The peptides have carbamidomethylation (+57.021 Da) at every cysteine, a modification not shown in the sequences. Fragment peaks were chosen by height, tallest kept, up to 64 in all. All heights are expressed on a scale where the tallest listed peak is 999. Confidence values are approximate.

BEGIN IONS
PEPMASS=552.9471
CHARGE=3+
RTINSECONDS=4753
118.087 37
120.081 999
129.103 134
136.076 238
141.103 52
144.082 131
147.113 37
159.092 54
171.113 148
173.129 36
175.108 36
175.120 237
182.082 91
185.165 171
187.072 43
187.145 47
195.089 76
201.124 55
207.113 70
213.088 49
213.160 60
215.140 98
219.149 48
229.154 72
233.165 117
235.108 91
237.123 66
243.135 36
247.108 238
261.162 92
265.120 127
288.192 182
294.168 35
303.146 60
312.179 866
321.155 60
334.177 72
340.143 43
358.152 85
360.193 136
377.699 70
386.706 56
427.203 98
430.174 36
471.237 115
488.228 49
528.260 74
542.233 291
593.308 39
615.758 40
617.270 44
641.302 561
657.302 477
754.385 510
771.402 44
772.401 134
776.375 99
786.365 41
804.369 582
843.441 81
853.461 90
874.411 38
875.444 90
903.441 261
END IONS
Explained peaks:
mz,ion
175.120,y1
312.179,y2
427.203,y3
542.233,y4
641.302,y5
321.155,y5++
754.385,y6
377.699,y6++
853.461,y7
195.089,b2
358.152,b3
471.237,b4
528.260,b5
657.302,b6
804.369,b7
903.441,b8
294.168,y2-H2O
340.143,b3-H2O
786.365,b7-H2O
776.375,a7
875.444,a8
171.113,IG internal
185.165,VI-CO internal
187.072,GE internal
213.160,VI internal
334.177,GYI internal
120.081,immonium F
136.076,immonium Y
Putative peptide: HGYIGEFVIVDDHR
Chance of being right: 0.99
Modifications: none | Calculated mass: 1655.8056 Da | Precursor mass error: +8.4 ppm | Explained intensity: 70% | Cleavages seen: 12 of 13 | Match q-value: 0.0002 | Protein match: 40S ribosomal protein S15a (NEMVEDRAFT_v1g159589, A7RJV0) | Taxon: Nematostella vectensis | Precursor neutral mass: 1655.819 Da | Order not fixed by the main ion series: H1-G2

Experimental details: Origin (species): Nematostella vectensis. The sample: material: whole polyps (3 females pooled); strain: North Carolina population; treatment: control (20 °C, normal conditions). The sample was digested using trypsin. The fragmentation method was HCD, and the measurements were made on Q Exactive.